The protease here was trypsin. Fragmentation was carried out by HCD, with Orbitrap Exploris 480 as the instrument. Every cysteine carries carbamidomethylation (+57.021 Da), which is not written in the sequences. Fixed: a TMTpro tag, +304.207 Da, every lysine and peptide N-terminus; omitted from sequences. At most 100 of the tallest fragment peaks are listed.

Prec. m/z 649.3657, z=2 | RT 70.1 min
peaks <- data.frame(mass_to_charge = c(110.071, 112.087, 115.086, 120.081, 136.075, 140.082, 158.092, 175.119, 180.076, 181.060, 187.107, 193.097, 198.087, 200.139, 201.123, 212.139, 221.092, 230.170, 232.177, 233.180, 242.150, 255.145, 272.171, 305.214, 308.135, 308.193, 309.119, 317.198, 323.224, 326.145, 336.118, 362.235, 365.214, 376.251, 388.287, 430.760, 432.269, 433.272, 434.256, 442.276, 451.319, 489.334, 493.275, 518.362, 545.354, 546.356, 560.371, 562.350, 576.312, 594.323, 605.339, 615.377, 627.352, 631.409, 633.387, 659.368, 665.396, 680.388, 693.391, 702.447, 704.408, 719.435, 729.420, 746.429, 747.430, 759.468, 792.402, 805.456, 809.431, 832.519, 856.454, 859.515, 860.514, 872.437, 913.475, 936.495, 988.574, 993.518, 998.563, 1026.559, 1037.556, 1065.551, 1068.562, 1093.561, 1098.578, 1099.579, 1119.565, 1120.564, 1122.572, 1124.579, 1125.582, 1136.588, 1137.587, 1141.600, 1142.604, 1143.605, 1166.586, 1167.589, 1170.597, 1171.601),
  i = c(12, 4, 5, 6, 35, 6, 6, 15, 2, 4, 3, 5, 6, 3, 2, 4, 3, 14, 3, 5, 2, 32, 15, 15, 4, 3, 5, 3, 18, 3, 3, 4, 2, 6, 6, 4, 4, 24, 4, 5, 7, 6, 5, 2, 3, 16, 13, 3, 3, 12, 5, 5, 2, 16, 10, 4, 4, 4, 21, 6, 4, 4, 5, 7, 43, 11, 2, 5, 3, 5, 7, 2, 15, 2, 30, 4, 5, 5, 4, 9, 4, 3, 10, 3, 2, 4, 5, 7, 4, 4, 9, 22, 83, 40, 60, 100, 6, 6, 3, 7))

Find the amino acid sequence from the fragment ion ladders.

Precursor: m/z 649.3657; charge: 2+; neutral mass: 1296.717 Da.

We read the y series from the C-terminus, starting from water plus a proton (19.018):
y1 175.119: +156.101 = R
y2 272.171: +97.052 = P
y4 442.276: +170.105 = a gap that could be A + V, or G + L/I
y5 605.339: +163.063 = Y
y6 704.408: +99.069 = V
y7 805.456: +101.048 = T
y8 936.495: +131.039 = M
Gap between the last y ion and the whole peptide (MH+): 361.23 = G with the terminal +304.21

b series (read from the N-terminus; start 1.007, a proton):
b1 362.235: +361.228 = G with the terminal +304.21
b2 493.275: +131.040 = M
b3 594.323: +101.048 = T
b4 693.391: +99.068 = V
b5 856.454: +163.063 = Y
b6 913.475: +57.021 = G
b7 1026.559: +113.084 = L/I
Between the last b ion and the whole peptide (MH+ - H2O): 253.15 = a gap that could be P + R

The match is GMTVYGLPR (calculated mass 1296.718 Da). Telling L from I takes more than these masses.

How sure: 99%
Annotation:
y1	175.119
y2	272.171
y4	442.276
y5	605.339
y6	704.408
y7	805.456
y8	936.495
b1	362.235
b2	493.275
b3	594.323
b4	693.391
b5	856.454
b6	913.475
b7	1026.559
y1-NH3	158.092
y2-NH3	255.145
b3-H2O	576.312
a4	665.396
a7	998.563
imm. R-NH3	112.087
imm. Y	136.075
intact tag	305.214